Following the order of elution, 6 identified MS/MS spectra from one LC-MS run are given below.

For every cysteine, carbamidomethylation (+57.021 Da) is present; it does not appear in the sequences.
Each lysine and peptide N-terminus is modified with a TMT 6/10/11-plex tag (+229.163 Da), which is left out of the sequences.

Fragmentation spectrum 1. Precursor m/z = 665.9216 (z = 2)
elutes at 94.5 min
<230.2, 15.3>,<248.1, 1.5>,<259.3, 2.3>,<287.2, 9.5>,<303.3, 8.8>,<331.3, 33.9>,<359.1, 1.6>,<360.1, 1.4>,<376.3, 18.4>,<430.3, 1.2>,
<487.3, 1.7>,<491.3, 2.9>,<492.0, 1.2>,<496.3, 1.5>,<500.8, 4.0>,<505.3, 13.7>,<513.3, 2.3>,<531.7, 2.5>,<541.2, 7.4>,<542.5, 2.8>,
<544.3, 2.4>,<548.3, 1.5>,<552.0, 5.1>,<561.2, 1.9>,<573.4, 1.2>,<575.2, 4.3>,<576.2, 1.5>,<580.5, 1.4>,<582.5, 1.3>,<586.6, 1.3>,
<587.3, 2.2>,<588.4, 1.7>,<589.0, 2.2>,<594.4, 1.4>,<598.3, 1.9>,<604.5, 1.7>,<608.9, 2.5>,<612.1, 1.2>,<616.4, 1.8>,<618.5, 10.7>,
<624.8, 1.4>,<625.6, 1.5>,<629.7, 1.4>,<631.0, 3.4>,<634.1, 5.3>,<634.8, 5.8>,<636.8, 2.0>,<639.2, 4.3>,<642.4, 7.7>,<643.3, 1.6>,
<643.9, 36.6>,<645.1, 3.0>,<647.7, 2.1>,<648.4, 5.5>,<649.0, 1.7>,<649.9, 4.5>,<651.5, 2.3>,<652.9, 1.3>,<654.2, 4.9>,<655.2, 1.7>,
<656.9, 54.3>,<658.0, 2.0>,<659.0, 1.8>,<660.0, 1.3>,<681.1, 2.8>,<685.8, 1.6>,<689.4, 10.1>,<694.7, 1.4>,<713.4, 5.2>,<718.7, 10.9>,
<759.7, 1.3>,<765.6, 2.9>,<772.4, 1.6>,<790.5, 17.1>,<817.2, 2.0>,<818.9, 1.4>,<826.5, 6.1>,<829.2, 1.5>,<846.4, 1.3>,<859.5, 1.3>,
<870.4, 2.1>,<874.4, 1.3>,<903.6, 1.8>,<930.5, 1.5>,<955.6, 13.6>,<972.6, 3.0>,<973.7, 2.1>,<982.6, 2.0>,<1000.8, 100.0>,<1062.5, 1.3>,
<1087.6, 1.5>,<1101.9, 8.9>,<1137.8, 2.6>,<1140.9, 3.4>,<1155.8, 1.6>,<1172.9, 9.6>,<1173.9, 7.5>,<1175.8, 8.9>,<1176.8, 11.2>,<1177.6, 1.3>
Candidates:
  TPLTALEK | 0.99
Peak assignments: 303.3 [a1], 331.3 [b1], 376.3 [y1], 500.8 [y7(2+)], 505.3 [y2], 513.3 [a3], 541.2 [b3], 618.5 [y3], 642.4 [b4], 643.3 [b4 iso1], 656.9 [precursor-18(2+)], 689.4 [y4], 713.4 [b5], 790.5 [y5], 826.5 [b6], 955.6 [b7], 1000.8 [y7]

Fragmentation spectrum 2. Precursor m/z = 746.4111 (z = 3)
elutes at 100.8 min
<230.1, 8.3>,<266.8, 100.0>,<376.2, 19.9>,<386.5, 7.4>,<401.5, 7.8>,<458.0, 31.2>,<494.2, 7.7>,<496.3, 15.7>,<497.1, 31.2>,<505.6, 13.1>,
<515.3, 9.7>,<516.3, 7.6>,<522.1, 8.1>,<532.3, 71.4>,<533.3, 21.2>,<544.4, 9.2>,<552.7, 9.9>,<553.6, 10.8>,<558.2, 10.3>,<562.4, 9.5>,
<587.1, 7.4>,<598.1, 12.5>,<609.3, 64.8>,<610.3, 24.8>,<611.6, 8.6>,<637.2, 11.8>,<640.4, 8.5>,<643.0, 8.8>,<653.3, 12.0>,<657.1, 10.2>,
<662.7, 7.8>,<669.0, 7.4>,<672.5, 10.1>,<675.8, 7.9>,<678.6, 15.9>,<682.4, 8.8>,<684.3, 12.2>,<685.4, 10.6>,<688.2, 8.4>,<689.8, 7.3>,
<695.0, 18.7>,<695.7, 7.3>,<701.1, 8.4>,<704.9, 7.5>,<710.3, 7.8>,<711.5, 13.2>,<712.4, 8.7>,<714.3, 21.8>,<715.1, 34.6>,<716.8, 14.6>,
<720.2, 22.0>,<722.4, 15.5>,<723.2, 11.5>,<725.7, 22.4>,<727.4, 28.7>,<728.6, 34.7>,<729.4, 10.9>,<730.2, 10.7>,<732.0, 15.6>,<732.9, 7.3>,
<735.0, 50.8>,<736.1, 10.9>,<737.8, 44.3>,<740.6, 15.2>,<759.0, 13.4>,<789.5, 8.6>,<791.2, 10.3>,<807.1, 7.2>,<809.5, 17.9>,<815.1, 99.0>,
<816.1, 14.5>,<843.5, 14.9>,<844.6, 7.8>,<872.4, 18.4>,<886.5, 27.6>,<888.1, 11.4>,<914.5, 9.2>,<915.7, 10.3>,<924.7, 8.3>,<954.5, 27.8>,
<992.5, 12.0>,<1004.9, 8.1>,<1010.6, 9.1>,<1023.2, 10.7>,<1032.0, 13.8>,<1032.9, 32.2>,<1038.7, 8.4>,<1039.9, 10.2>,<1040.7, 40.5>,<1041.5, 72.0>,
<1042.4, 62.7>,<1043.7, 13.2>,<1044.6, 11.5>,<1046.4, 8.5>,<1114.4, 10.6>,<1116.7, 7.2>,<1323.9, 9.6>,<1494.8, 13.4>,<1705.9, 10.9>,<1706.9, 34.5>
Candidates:
  TYDLSNSLAEAVPDKR | 0.99
Peak assignments: 266.8 [y2(2+)], 458.0 [y6(2+)], 494.2 [b2], 515.3 [y2-17], 532.3 [y2], 533.3 [y2 iso1], 558.2 [y8(2+)], 562.4 [b8(2+)], 598.1 [b9(2+)], 609.3 [b3], 610.3 [b3 iso1], 653.3 [b10-18(2+)], 662.7 [b10(2+)], 715.1 [y11(2+)], 722.4 [b4], 727.4 [y4-17], 740.6 [precursor-18(3+)], 809.5 [b5], 815.1 [y13(2+)], 843.5 [y5], 872.4 [y14(2+)], 914.5 [y6], 954.5 [y15(2+)], 992.5 [b7-18], 1010.6 [b7], 1023.2 [b15-18(2+)], 1032.0 [b15(2+)], 1043.7 [y7], 1705.9 [b14]

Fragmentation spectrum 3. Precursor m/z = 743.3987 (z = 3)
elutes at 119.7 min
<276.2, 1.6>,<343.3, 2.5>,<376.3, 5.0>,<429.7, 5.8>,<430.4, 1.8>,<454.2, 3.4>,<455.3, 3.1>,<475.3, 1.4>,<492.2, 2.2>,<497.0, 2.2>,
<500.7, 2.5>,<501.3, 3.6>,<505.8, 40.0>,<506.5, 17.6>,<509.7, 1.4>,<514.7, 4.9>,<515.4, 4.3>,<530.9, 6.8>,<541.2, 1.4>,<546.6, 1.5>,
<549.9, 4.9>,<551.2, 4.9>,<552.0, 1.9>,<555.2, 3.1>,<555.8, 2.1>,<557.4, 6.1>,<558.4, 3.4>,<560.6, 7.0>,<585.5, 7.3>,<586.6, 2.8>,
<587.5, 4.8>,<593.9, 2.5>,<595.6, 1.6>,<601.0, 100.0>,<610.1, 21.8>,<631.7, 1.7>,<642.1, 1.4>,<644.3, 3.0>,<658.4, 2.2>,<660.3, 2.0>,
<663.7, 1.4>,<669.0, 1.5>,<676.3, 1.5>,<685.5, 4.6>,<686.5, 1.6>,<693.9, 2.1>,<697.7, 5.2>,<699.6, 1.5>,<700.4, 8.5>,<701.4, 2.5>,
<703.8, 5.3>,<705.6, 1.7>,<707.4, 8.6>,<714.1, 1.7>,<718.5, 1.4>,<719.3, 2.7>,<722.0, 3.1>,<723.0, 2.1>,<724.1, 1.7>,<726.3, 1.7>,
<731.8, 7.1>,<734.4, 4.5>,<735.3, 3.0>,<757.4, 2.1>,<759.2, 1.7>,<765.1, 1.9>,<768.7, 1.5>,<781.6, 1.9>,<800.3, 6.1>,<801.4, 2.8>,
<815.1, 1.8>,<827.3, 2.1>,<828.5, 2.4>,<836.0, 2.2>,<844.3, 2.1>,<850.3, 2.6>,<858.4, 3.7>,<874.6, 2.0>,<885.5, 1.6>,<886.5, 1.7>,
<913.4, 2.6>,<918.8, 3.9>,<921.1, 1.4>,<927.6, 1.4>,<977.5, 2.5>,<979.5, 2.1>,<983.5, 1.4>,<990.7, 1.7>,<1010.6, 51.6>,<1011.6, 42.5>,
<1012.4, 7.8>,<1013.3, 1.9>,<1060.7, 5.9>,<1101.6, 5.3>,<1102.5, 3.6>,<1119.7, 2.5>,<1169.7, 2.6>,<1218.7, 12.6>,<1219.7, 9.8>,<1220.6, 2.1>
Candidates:
  DELIGTCTVPLDQPALTR | 0.99
Peak assignments: 505.8 [y9(2+)], 557.4 [y5], 587.5 [b3], 601.0 [b9-18(2+)], 610.1 [b9(2+)], 658.4 [b10(2+)], 685.5 [y6], 686.5 [y6 iso1], 700.4 [b4], 701.4 [b4 iso1], 757.4 [b5], 858.4 [b6], 1010.6 [y9], 1101.6 [b8-18], 1102.5 [b8-18 iso1], 1119.7 [b8], 1218.7 [b9], 1219.7 [b9 iso1]

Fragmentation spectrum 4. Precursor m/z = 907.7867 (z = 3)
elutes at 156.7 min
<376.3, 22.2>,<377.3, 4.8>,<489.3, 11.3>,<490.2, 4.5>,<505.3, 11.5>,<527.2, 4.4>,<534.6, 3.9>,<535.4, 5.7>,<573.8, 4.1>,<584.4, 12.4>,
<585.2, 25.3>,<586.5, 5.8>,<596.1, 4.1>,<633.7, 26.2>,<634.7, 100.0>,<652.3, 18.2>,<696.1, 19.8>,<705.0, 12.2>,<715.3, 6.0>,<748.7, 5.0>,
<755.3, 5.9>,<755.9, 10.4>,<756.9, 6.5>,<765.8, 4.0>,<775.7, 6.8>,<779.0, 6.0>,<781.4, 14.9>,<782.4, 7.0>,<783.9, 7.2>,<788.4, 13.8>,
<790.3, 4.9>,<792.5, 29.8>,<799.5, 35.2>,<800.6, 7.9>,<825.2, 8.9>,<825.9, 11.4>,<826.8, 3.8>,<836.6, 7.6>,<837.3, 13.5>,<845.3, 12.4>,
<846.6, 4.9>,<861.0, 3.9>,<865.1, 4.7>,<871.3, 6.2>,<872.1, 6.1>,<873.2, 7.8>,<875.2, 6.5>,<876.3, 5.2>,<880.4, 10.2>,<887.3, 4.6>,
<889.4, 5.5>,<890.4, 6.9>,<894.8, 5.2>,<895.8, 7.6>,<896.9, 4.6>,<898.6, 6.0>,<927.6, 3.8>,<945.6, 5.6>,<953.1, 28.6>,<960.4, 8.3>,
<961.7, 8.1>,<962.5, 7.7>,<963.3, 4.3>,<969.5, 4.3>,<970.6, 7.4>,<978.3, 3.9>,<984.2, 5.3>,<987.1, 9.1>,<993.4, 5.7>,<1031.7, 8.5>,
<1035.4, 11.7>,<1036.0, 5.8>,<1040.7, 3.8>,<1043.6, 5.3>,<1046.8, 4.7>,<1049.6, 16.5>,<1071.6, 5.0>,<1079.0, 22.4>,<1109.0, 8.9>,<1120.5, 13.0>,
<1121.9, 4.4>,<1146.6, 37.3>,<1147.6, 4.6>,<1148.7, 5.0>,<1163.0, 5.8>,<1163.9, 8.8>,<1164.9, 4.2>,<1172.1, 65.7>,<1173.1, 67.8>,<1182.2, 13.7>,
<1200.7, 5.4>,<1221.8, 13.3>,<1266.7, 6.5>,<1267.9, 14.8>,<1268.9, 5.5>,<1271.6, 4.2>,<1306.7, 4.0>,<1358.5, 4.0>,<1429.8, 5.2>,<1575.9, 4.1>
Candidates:
  SNSDLVDWPDATAASYFFEK | 0.99
Peak assignments: 376.3 [y1], 377.3 [y1 iso1], 505.3 [y2], 652.3 [y3], 781.4 [y4-18], 788.4 [y12(2+)], 792.5 [b13-18(2+)], 799.5 [y4], 800.6 [y4 iso1], 837.3 [b14(2+)], 845.3 [b6], 880.4 [b15(2+)], 945.6 [y5-17], 953.1 [b16-18(2+)], 960.4 [b7], 1031.7 [y6-18], 1035.4 [b17(2+)], 1049.6 [y6], 1109.0 [b18(2+)], 1120.5 [y7], 1146.6 [b8], 1147.6 [b8 iso1], 1173.1 [b19(2+)], 1429.8 [b11], 1575.9 [y12]

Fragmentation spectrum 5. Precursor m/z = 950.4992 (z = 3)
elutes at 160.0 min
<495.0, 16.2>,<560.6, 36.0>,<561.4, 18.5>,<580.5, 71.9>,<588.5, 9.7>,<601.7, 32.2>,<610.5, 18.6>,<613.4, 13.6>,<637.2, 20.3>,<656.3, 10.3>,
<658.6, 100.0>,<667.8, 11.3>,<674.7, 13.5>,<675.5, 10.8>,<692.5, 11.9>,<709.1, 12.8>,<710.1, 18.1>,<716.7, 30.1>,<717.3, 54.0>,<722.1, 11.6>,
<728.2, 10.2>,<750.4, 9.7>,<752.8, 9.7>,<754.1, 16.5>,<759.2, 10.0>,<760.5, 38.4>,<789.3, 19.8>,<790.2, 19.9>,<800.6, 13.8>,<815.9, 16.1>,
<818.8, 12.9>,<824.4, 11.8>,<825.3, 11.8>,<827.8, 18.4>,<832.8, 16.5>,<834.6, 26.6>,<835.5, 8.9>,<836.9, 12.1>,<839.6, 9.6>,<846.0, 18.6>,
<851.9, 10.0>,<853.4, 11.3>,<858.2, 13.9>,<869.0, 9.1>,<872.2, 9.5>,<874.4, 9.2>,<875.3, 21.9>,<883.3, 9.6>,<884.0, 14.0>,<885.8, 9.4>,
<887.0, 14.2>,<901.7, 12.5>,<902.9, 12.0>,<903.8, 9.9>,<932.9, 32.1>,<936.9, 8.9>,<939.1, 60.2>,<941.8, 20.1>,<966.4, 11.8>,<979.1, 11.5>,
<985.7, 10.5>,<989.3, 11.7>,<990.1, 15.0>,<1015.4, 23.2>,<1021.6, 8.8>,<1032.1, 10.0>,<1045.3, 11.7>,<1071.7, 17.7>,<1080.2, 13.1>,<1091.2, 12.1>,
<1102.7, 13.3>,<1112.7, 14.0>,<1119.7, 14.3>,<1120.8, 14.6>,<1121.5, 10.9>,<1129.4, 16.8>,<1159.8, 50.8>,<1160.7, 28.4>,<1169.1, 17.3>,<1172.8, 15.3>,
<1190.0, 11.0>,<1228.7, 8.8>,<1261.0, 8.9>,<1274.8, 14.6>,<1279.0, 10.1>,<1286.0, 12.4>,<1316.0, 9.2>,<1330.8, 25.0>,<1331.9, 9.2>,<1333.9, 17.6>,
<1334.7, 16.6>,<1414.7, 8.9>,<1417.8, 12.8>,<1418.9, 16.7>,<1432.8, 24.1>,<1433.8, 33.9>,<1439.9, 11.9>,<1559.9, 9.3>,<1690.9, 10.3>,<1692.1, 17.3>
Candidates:
  SESINDLMTLVSGNPCLDLGQK | 0.99
Peak assignments: 560.6 [b8(2+)], 561.4 [y3], 580.5 [y8(2+)], 717.3 [b11(2+)], 759.2 [y12(2+)], 760.5 [b5 or b12(2+)], 846.0 [b14(2+)], 1102.7 [y18(2+)], 1330.8 [y10], 1331.9 [y10 iso1], 1417.8 [y11], 1432.8 [b11], 1690.9 [b14]

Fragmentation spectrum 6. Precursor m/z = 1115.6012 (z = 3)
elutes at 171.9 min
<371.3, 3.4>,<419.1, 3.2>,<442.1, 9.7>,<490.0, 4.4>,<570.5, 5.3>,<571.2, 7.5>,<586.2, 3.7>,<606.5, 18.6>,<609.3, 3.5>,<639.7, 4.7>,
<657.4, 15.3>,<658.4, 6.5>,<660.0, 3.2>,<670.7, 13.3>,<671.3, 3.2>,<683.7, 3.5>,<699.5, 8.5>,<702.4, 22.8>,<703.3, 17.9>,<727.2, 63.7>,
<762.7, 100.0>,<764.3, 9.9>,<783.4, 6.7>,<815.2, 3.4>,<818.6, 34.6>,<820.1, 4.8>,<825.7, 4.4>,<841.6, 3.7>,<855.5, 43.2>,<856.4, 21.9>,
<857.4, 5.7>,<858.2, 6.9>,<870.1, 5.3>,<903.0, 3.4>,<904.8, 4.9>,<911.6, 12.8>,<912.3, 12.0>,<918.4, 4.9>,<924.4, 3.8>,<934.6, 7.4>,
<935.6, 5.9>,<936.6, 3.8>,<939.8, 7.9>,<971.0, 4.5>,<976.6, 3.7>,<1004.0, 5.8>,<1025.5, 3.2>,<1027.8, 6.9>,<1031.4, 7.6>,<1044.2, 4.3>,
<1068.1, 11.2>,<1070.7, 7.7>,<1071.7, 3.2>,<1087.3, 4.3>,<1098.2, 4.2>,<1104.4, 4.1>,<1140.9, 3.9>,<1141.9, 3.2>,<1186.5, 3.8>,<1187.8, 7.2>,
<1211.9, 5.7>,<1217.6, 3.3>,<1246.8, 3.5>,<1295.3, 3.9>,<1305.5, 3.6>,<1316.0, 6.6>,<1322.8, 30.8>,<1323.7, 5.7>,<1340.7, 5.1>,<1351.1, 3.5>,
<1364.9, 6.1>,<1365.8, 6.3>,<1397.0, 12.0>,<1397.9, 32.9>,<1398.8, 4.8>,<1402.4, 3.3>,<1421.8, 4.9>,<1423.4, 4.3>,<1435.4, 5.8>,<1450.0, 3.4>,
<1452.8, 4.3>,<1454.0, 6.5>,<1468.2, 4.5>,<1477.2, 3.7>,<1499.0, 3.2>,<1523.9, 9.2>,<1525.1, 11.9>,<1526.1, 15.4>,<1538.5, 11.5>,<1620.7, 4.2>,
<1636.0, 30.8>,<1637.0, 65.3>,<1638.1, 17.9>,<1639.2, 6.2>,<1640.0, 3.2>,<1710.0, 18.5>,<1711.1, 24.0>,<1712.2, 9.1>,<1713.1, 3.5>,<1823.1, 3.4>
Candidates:
  VLGSAPSADLAQLAWPAAPIEQNLPDAFPR | 0.99
Peak assignments: 442.1 [b2], 606.5 [b11(2+)], 657.4 [b5], 658.4 [b5 iso1], 670.7 [b12(2+)], 702.4 [y6], 727.2 [b13(2+)], 762.7 [b14(2+)], 818.6 [y15(2+)], 841.6 [b7], 855.5 [b15(2+)], 911.6 [y16(2+) or y8-18], 912.3 [b8 or y8-17], 939.8 [b17(2+)], 1027.8 [b9], 1140.9 [b10], 1141.9 [b10 iso1], 1186.5 [y10], 1211.9 [b11], 1397.0 [y12], 1523.9 [b14], 1636.0 [y15], 1710.0 [b15], 1711.1 [b15 iso1]

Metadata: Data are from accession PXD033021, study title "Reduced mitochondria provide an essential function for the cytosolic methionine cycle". Sampled organism(s): Paratrimastix pyriformis. enzyme=trypsin. The peptide ions were fragmented by CID; the mass spectrometer was Orbitrap Fusion. Fragment m/z values are accurate only to about 0.5.